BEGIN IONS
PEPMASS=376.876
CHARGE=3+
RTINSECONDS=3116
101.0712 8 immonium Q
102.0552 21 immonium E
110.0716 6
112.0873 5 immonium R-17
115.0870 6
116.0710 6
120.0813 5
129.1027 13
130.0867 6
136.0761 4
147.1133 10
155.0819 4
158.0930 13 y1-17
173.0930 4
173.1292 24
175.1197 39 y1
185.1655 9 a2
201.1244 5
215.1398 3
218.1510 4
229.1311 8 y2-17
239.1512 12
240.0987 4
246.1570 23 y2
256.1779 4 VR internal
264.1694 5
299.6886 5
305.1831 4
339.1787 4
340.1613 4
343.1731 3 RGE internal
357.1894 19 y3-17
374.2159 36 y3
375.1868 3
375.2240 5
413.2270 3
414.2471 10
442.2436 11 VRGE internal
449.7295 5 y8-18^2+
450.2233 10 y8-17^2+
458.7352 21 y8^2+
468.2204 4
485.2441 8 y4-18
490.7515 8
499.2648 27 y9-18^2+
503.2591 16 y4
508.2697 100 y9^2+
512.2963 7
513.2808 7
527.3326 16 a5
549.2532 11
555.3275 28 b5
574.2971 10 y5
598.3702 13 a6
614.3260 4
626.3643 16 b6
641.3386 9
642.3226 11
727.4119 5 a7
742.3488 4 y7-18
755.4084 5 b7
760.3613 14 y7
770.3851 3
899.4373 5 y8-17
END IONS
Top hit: IVRGEAEQAR
Certainty: firm, 99%
PTMs: none; Formula: C46H81N17O16; Calculated monoisotopic mass: 1127.6047 Da; Matched intensity: 69%; Cleavages seen: 8 of 9; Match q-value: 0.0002; Neutral mass: 1127.606 Da

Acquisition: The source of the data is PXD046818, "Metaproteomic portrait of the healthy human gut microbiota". Fecal samples from existing datasets; LC-MS/MS data-dependent label-free acquisition on Orbitrap instruments, no subcellular or offline peptide fractionation; preparation per original studies. The sample: organism: human gut metagenome; material: feces; clinical group: healthy. Proteolytic enzyme: trypsin. Acquisition details: instrument orbitrap, fragmentation HCD.